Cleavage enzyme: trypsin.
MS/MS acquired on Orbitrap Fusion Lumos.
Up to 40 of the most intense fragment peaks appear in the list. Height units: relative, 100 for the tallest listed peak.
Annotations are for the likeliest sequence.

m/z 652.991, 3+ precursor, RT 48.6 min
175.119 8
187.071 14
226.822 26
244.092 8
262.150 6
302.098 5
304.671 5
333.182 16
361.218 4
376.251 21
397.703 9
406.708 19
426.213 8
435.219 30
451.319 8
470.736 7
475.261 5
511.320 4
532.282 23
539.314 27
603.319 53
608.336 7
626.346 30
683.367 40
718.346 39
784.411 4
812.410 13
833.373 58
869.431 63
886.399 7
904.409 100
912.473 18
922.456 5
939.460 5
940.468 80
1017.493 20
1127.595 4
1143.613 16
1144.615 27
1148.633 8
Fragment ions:
y9	904.41
b7	940.47
b6	869.43
y8	833.37
y6	603.32
b4	683.37
y7	718.35
b3	626.35
b2	539.31
y5	532.28
b1	376.25
y10	1017.49
a7	912.47
GE internal	187.07
b5	812.41
GEG internal	244.09
y1	175.12
y9-H2O	886.40
b3-H2O	608.34
y2	262.15
ADD internal	302.10
y4	475.26
b7-H2O	922.46
a2	511.32
y3	361.22
a5	784.41
Leading candidate: [TMTpro]-AYSGEGAIADDAGNVSR
Match confidence: high
Mods: a TMTpro tag on the N-terminus
Share of listed intensity explained: 78%
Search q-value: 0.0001
Residues the ladder does not order: none